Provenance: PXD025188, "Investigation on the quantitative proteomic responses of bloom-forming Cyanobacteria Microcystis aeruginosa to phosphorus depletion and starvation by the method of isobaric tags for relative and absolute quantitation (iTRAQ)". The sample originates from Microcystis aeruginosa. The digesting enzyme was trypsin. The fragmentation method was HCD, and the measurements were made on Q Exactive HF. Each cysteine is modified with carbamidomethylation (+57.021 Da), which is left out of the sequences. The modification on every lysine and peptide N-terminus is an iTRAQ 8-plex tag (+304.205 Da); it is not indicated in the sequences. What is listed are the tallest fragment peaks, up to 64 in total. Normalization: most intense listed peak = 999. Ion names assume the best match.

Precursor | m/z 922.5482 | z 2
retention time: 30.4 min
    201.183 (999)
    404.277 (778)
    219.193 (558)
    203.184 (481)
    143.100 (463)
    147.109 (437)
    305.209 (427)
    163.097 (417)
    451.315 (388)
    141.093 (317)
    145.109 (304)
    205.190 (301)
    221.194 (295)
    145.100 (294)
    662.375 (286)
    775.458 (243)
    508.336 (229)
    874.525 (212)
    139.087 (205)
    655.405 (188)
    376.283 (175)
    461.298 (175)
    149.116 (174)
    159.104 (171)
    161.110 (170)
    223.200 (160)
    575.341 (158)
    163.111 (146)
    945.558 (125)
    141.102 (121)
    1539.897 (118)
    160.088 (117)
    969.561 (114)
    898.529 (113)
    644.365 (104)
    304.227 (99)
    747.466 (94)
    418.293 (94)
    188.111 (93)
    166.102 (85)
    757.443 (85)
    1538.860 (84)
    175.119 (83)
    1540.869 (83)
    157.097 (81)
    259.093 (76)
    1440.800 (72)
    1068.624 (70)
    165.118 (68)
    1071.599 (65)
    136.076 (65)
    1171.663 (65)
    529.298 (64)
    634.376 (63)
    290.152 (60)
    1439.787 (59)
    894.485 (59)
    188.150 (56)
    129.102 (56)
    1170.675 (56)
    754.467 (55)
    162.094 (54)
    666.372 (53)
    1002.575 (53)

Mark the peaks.
451.315 -> y1 +K, 508.336 -> y2 +G, 655.405 -> y3 +F, 754.467 -> y4 +V, 898.529 -> y6 +GS, 969.561 -> y7 +A, 1068.624 -> y8 +V, 1440.800 -> y12, 404.277 -> b1 +V, 461.298 -> b2 +G, 1171.663 -> b10-H2O, 376.283 -> a1, 305.209 -> cleaved tag

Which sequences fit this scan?
1. VGDSIVAGSVFGK: 0.90

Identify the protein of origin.
Translation initiation factor IF-2 (infB, B0JU67), residues 710 to 722.